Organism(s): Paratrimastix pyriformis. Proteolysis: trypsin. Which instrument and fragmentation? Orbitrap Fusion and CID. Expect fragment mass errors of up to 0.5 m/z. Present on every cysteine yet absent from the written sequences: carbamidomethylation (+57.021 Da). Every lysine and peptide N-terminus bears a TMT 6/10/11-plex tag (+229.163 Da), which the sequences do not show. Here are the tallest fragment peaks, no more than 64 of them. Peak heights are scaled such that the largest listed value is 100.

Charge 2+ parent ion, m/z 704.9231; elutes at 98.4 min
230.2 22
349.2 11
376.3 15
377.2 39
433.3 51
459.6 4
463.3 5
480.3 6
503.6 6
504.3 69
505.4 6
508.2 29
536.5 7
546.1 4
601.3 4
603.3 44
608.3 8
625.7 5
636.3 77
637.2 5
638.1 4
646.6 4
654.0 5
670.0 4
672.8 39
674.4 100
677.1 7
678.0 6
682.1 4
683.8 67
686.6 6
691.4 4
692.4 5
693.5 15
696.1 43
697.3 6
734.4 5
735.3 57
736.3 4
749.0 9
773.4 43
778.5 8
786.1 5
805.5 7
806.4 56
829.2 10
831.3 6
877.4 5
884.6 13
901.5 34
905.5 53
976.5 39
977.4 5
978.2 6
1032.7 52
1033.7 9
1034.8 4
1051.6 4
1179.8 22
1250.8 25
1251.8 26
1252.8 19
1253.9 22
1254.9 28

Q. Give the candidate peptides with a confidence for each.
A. FMQVAVAGK
Estimated confidence: very high

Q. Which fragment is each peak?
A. a1 = 349.2, y1 = 376.3, b1 = 377.2, y2 = 433.3, a2 = 480.3, y3 = 504.3, y3 M+1 = 505.4, b2 = 508.2, y4 = 603.3, a3 = 608.3, b3 = 636.3, b3 M+1 = 637.2, y5 = 674.4, parent-18^2 = 696.1, b4 = 735.3, b4 M+1 = 736.3, y6 = 773.4, a5 = 778.5, b5 = 806.4, y7-17 = 884.6, y7 = 901.5, b6 = 905.5, b7 = 976.5, b7 M+1 = 977.4, y8 = 1032.7, y8 M+1 = 1033.7

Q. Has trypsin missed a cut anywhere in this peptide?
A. The peptide contains none.

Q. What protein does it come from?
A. Spectrin beta chain (PAPYR_6314, A0ABQ8UGY5), residues 98 to 106.